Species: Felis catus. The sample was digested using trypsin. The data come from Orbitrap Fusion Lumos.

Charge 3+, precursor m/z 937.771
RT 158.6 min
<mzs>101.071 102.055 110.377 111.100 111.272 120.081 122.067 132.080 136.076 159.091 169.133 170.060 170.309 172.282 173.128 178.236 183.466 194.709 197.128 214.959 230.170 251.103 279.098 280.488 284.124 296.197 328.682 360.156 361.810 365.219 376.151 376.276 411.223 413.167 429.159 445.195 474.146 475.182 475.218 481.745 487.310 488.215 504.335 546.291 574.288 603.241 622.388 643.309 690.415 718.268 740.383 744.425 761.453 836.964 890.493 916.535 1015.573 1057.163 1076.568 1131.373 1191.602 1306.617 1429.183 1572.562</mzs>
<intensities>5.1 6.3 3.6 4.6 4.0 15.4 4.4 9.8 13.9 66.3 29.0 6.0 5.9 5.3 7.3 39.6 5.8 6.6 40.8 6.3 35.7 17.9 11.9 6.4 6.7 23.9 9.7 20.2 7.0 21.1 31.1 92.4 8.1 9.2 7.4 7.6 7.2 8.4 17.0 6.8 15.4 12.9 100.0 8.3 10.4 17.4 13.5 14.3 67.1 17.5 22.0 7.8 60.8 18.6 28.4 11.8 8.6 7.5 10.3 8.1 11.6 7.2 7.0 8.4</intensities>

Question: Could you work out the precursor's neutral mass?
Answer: Evaluating 3 × (m/z − 1.00728) gives 2810.291 Da.

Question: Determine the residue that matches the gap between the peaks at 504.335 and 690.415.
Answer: The spacing of 186.080 matches tryptophan (W), whose residue mass is 186.079.

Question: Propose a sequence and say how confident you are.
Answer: DYPVVSIEDPFDQDDWEAWQK(tmt), 99%

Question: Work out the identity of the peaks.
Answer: 504.335 (y2), 376.276 (y1), 690.415 (y3), 159.091 (W immonium), 761.453 (y4), 197.128 (int(PV)), 230.170 (tag ion), 376.151 (b3), 169.133 (int(PV-CO)), 890.493 (y5), 296.197 (int(PVV)), 360.156 (int(DPF)), 251.103 (a2), 718.268 (int(PFDQDD)), 603.241 (int(PFDQD)), 475.218 (b4), 120.081 (F immonium), 487.310 (y2-NH3), 643.309 (b6-H2O), 136.076 (Y immonium), 488.215 (int(PFDQ)), 279.098 (b2), 1191.602 (y7), 574.288 (b5), 1076.568 (y6), 475.182 (int(DPFD)), 546.291 (a5), 744.425 (y4-NH3), 445.195 (int(SIED)), 474.146 (int(DQDD)), 1306.617 (y8), 102.055 (E immonium), 101.071 (Q immonium)

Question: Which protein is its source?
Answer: phosphopyruvate hydratase (ENO1, A0ABI8AHC4), residues 286 to 306.

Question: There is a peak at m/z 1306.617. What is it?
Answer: For m/z 1306.617, the assignment is y8: the last 8 residues (DDWEAWQK), charge 1+.

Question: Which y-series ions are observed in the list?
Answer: y1, y2, y3, y4, y5, y6, y7 and y8.

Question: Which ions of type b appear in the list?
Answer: b2, b3, b4 and b5.